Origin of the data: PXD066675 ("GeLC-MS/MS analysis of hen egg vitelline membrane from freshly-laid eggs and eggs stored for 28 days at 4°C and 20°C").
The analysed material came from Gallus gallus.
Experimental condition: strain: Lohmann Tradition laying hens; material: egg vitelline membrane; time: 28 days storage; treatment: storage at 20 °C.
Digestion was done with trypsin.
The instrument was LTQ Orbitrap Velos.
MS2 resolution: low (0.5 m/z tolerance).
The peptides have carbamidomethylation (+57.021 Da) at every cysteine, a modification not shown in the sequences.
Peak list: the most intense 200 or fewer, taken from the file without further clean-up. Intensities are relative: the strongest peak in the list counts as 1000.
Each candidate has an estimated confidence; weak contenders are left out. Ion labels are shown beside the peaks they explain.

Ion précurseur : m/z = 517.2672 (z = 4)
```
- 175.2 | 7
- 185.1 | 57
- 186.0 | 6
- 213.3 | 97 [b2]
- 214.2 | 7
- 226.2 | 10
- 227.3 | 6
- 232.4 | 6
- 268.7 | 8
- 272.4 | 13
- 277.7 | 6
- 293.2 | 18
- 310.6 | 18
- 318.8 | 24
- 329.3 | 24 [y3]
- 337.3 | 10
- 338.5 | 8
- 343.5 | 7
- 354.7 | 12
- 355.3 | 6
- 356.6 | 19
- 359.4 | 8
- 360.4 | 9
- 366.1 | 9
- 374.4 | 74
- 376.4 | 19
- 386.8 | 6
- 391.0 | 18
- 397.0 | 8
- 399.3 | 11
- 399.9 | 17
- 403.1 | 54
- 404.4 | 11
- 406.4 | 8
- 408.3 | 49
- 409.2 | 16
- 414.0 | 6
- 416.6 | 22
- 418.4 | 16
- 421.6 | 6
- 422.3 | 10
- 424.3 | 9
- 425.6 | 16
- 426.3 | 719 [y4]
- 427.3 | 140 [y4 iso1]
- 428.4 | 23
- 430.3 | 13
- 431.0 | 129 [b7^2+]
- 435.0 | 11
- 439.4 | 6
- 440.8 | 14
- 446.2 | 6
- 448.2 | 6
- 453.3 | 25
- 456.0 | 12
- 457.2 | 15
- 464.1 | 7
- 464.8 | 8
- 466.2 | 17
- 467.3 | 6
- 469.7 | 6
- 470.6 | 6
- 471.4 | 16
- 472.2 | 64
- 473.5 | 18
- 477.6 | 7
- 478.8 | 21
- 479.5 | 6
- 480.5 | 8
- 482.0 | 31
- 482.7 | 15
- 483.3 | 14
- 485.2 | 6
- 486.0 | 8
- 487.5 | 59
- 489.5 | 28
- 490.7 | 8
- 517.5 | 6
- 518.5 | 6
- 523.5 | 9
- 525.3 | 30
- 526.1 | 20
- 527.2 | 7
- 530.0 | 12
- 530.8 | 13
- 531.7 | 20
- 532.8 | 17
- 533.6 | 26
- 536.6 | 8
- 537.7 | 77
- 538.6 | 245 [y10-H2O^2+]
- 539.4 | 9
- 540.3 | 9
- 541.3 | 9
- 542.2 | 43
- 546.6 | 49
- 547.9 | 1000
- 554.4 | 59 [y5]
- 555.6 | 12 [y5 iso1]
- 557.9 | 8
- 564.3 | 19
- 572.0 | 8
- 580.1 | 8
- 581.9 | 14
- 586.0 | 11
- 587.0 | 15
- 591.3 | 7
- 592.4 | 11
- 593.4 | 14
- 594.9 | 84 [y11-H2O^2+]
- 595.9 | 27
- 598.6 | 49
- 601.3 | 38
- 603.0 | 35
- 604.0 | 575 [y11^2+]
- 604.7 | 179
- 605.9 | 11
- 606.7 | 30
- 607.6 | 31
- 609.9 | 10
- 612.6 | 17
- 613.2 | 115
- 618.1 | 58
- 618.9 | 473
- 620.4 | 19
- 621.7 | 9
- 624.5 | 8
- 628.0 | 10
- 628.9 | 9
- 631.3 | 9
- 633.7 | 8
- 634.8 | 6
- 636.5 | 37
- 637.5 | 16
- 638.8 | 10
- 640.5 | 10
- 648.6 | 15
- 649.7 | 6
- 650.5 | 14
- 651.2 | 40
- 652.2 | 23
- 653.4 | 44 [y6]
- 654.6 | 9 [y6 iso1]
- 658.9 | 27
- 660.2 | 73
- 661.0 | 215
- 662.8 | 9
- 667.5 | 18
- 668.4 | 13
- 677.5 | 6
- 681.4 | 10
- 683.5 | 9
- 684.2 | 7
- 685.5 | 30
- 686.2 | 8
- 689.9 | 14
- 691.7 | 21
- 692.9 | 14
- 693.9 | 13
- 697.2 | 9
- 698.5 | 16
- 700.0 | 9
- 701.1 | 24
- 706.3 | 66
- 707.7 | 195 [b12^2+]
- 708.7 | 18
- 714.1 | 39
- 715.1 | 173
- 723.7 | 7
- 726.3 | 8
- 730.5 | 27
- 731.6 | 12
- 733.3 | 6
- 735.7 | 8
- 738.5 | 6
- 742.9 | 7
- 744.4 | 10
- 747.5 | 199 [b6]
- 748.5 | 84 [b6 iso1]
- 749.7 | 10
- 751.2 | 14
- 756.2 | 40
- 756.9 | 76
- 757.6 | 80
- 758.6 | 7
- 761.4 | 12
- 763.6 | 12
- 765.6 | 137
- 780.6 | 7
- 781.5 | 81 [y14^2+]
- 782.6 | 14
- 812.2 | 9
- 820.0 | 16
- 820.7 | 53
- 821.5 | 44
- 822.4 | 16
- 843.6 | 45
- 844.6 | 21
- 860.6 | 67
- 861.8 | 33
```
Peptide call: LVYENQLISTIDVQPGPR and an aluminium ion in place of three protons (+23.958 Da), position not fixed by the fragments
Posterior probability: 90%
Protein match: Zona pellucida glycoprotein 1 (ZP1, A0A8V0Z7G6)
Residues: 755-772